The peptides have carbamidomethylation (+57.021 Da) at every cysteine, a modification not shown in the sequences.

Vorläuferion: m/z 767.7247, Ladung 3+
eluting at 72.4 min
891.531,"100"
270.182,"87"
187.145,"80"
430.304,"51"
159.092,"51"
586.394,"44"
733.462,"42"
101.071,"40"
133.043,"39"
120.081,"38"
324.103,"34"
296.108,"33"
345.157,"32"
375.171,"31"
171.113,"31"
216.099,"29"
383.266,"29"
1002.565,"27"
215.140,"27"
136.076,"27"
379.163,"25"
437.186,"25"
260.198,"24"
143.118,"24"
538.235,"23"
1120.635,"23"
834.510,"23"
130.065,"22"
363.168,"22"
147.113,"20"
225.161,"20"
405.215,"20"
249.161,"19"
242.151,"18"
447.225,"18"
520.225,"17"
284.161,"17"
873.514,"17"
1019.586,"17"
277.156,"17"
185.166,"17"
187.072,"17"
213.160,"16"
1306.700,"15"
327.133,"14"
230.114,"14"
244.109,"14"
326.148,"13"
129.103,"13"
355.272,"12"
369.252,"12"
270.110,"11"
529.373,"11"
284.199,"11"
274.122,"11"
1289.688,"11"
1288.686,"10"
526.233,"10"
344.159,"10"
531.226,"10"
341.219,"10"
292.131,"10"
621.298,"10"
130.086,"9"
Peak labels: y9 (891.531), int VGL (270.182), y3^2+ (187.145), y4 (430.304), immonium W (159.092), y6 (586.394), y7 (733.462), immonium Q (101.071), immonium C(cam) (133.043), immonium F (120.081), int CY (324.103), int CY-CO (296.108), int TGW (345.157), b3 (375.171), int GL (171.113), int VGLL (383.266), y10-NH3 (1002.565), b2 (215.140), immonium Y (136.076), int LCY (437.186), y2 (260.198), int GL-CO (143.118), b4 (538.235), y11 (1120.635), y8 (834.510), int GTFG (363.168), y1 (147.113), int TFGV (405.215), int YI-CO (249.161), b4-H2O (520.225), y9-H2O (873.514), y10 (1019.586), int YI (277.156), int GE (187.072), y13 (1306.700), int TQ (230.114), int GW (244.109), y1-H2O (129.103), y3-H2O (355.272), y5 (529.373), int GLL (284.199), int LC (274.122), y13-NH3 (1289.688), y13-H2O (1288.686), y1-NH3 (130.086)
Best candidate: TLCYITGWGETQGTFGVGLLK
Reliability: 99%
Could also be: -
Monoisotopic mass: 2300.1511 Da
Precursor mass error: +0.5 ppm
Explained intensity: 81%
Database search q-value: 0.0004
Protein match: Plasminogen (PLG, A0A6J2DWR4)
Precursor neutral mass: 2300.152 Da

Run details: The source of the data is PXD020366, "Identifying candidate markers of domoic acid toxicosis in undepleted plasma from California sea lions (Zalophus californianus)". Sample: Zalophus californianus. Conditions of this sample: material: plasma, undepleted. Digestion enzyme: trypsin. The peptides were measured on Orbitrap Fusion Lumos.